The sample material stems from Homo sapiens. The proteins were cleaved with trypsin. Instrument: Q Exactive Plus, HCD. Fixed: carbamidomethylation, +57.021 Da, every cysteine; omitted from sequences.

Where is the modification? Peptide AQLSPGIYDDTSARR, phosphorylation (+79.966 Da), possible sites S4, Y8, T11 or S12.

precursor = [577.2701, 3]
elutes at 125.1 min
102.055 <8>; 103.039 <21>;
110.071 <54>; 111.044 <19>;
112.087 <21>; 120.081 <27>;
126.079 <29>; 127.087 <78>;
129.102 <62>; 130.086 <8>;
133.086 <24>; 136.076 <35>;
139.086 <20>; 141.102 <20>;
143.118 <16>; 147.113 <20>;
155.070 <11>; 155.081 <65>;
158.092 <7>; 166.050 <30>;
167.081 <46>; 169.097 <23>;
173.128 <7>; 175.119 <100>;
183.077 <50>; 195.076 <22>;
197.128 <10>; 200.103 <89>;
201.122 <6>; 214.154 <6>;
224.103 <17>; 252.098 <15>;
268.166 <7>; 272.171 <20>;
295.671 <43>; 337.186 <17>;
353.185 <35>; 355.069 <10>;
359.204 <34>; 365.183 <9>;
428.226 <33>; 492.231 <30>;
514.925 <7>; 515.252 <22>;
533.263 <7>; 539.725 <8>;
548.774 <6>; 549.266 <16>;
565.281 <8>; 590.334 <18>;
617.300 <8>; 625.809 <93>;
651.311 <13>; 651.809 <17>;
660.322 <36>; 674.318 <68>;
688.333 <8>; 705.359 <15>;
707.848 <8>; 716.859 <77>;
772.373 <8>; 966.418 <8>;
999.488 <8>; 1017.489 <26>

The residue carrying it is S4: AQLS[Phospho]PGIYDDTSARR. A fit to y8++ at 492.231, y9++ at 548.774 and y11++ at 625.809 is obtained with S4 and not with Y8. y5++ at 295.671, y6++ at 353.185 and y11++ at 625.809: consistent with S4, not with T11. Fits S4, not S12: y5++ at 295.671, y6++ at 353.185 and y11++ at 625.809.

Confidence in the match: high
Matched peaks: 112.087: imm R-NH3, 136.076: imm Y, 158.092: y1-NH3, 175.119: y1, 183.077: b2-NH3, 200.103: b2, 268.166: internal PGI, 295.671: y5++, 353.185: y6++, 492.231: y8++, 548.774: y9++, 590.334: y5, 617.300: y11-NH3++, 625.809: y11++, 660.322: y12-H3PO4++, 688.333: y6-NH3, 705.359: y6, 716.859: y13-H3PO4++, 966.418: y8-NH3